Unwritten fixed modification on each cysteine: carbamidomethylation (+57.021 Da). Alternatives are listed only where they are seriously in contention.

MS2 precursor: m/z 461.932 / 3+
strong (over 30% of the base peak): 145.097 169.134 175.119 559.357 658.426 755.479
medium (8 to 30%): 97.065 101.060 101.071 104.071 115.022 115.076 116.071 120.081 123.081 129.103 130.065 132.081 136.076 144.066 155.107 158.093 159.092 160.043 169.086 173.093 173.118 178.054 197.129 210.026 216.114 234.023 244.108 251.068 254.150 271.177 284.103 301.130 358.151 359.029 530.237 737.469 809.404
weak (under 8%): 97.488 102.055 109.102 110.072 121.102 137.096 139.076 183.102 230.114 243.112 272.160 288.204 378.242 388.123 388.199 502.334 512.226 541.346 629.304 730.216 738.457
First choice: TAGWNVPVGTLLR (99%)
Mods: none | Molecular formula: C63H102N18O17 | Calculated mass: 1382.7670 Da | Matched intensity: 54% | Backbone bonds with an ion: 9 of 12 | Stretches of unproven order: T1-A2, W4-N5, T10-L11
Explained peaks: 145.097 -> a2; 158.093 -> y1-17; 159.092 -> imm. W; 169.134 -> int VP-28; 173.093 -> b2; 175.119 -> y1; 197.129 -> int VP; 216.114 -> int GW-28; 230.114 -> b3; 244.108 -> int GW; 254.150 -> int PVG; 271.177 -> y2-17; 272.160 -> int GTL; 288.204 -> y2; 301.130 -> int WN; 358.151 -> int GWN; 378.242 -> y7^2; 502.334 -> y4; 512.226 -> b5-18; 530.237 -> b5; 541.346 -> y5-18; 559.357 -> y5; 629.304 -> b6; 658.426 -> y6; 737.469 -> y7-18; 738.457 -> y7-17; 755.479 -> y7

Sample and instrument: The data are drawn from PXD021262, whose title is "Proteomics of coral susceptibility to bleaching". Experimental condition: organism: Montipora capitata; material: coral tissue and skeletal matrix. Peptides were generated by digestion with trypsin. Mass spectrometer Q Exactive, fragmentation HCD.